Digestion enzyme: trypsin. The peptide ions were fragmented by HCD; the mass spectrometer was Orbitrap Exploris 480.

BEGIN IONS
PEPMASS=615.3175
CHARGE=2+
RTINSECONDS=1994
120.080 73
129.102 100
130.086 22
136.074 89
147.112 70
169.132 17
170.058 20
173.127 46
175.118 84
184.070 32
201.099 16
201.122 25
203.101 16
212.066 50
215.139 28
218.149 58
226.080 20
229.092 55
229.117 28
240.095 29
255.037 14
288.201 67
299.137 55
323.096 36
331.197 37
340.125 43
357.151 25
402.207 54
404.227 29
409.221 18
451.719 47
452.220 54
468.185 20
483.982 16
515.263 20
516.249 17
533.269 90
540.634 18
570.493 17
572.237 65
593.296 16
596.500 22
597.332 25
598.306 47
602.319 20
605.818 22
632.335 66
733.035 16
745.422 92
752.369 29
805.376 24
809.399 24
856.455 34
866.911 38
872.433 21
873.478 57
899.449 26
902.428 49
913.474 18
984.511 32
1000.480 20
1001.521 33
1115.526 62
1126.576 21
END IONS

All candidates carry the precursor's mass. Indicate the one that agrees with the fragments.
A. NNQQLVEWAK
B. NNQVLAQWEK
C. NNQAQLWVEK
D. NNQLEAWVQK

Option A, NNQQLVEWAK. b and y ions matched in the spectrum: 9 for A, 4 for B, 4 for C and 4 for D.

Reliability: very high
Peak annotations: y1 (147.112), y2 (218.149), y3 (404.227), y4 (533.269), y5 (632.335), y6 (745.422), y7 (873.478), b2 (229.092), b3 (357.151), y1-H2O (129.102), y1-NH3 (130.086), y2-NH3 (201.122), y4-H2O (515.263), y7-NH3 (856.455), y8-NH3 (984.511), b2-NH3 (212.066), b3-NH3 (340.125), b4-NH3 (468.185), a2 (201.099)